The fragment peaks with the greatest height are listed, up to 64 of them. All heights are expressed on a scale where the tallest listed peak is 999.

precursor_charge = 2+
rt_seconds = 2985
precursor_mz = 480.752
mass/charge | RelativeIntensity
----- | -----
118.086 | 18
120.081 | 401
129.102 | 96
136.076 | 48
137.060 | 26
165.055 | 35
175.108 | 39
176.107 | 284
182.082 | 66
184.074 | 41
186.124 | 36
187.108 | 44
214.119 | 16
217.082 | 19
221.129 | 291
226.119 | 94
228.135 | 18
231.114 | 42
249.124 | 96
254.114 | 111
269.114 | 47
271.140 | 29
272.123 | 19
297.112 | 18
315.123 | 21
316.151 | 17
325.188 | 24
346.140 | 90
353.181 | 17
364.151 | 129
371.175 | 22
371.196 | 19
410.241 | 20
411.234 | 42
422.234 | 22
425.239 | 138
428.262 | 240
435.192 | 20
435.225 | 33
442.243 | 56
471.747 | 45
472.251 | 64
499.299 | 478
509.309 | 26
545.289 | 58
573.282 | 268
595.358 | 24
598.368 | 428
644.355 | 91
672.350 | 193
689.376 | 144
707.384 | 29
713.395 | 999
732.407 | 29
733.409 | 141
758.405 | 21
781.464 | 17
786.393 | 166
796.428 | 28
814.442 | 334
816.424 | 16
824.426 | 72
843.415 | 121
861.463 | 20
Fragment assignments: {"118.086": "y_1 +V", "175.108": "y_2 +G", "442.243": "b_4", "573.282": "b_5 +M", "672.350": "b_6 +V", "786.393": "b_7 +N", "843.415": "b_8 +G", "271.140": "y_3-H2O", "272.123": "y_3-NH3", "371.196": "y_4-NH3", "545.289": "a_5", "644.355": "a_6", "471.747": "precursor-H2O++"}
Best candidate: DRVAMVNGV
Confidence: 99%
Chemical formula: C39H69N13O13S | Theoretical neutral mass: 959.4859 Da | Explained intensity: 17% | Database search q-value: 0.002 | Protein: Tight junction protein 1 (TJP1, Q07157) | Taxon: Homo sapiens | Measured neutral mass: 959.489 Da | Stretches of unproven order: D1-A4
Probably mixed in: FTDVAPRGV [z=2] - b_2 249.124, b_3 364.151, y_4 428.262, y_5 499.299, y_6 598.368, y_7 713.395, y_8 814.442

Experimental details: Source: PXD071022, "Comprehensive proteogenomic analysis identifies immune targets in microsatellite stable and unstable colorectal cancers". Sample origin: Homo sapiens. Experimental condition: material: primary tumor tissue (colon); clinical group: colorectal adenocarcinoma; extract: HLA class I peptides (W6/32 immunoprecipitation). Take into account that no protease digestion was applied to these peptides. These spectra were measured on Orbitrap Ascend.